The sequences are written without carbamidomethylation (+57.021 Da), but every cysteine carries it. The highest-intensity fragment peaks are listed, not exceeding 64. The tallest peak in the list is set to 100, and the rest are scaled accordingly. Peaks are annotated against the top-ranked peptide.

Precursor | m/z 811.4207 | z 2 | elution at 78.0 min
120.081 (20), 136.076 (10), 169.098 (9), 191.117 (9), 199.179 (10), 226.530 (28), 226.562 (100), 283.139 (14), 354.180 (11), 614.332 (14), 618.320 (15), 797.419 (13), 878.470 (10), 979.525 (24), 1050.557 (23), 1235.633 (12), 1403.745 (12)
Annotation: 120.081 [Imm-F], 191.117 [a2], 283.139 [internal PAN], 354.180 [internal PANA], 618.320 [y6], 878.470 [y8], 979.525 [y9], 1050.557 [y10], 1235.633 [y12], 1403.745 [y14]
Peptide call: AFPANAATFLGVEASR
ID confidence: fairly confident
Runners-up: n/a
PTMs: none | Elemental formula: C73H112N20O22 | Theoretical neutral mass: 1620.8260 Da | Share of listed intensity explained: 45% | Backbone bonds with an ion: 6 of 15 | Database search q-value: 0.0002 | Measured neutral mass: 1620.827 Da | Stretches of unproven order: A1-F2, P3-A4, N5-A6, F9-L10, G11-R16

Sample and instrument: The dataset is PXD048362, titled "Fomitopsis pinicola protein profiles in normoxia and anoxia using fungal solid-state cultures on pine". Species sampled: Fomitopsis pinicola. Digestion enzyme: trypsin. Instrument | Orbitrap Exploris 480.